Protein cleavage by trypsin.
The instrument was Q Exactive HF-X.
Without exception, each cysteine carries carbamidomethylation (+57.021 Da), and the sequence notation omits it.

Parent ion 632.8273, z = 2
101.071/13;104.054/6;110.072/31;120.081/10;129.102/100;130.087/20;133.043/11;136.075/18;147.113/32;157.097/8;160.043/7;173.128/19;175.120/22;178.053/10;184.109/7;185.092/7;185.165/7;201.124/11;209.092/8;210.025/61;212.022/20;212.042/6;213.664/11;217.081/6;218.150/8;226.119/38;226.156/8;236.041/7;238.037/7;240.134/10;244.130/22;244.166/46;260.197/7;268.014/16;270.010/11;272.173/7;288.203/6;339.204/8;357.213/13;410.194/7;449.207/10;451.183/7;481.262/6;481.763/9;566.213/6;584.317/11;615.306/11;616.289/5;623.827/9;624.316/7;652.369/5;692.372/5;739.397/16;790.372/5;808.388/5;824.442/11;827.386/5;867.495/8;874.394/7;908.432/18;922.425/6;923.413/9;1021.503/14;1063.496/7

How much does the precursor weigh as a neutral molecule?
1263.640 Da, which is the difference m/z − 1.00728 multiplied by 2.

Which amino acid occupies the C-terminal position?
It is lysine (K).

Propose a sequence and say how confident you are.
DKIDTAYDVPK (near certain)

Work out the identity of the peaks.
129.102  y1-H2O
244.166  y2
226.119  b2-H2O
147.113  y1
244.130  b2
130.087  y1-NH3
136.075  imm. Y
908.432  y8
1021.503  b9
357.213  b3
449.207  int(AYDV)
623.827  p-H2O^2
339.204  b3-H2O
226.156  y2-H2O
624.316  p-NH3^2
451.183  int(DTAY)
922.425  b8
692.372  y6
790.372  b7-NH3

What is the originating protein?
Chitinase (DPMN_032633, A0A9D4M4A9, Dreissena polymorpha), residues 203 to 213 (shared; other genes: 1).